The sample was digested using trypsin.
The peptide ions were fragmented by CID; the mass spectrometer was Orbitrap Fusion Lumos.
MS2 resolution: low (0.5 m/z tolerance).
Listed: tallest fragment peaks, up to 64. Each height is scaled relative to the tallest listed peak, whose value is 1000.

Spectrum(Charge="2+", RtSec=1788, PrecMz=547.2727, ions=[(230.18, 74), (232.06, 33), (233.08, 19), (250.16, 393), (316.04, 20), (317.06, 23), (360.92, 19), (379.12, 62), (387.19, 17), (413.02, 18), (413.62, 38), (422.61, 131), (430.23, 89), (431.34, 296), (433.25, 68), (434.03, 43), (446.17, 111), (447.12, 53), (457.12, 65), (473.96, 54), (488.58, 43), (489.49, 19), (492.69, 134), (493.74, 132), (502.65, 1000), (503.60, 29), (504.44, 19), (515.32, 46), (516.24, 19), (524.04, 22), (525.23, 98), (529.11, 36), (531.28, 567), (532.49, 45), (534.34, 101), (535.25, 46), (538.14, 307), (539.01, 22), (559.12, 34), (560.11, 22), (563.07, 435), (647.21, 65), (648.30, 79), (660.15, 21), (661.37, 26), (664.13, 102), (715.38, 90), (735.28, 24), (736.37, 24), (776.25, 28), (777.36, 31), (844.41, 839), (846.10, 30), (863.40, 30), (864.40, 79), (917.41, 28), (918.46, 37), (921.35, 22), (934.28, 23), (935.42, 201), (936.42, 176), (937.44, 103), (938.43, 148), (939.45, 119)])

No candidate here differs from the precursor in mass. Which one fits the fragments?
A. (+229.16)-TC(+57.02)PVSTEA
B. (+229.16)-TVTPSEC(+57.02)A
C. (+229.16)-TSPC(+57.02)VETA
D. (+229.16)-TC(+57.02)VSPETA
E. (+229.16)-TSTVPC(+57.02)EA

(B)

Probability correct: 90%
Matched peaks:
* 844.41 = b6
* 531.28 = b3
* 563.07 = y5
* 250.16 = y2
* 538.14 = prec-H2O++
* 664.13 = y6
* 715.38 = b5
* 430.23 = b2
* 379.12 = y3
* 232.06 = y2-H2O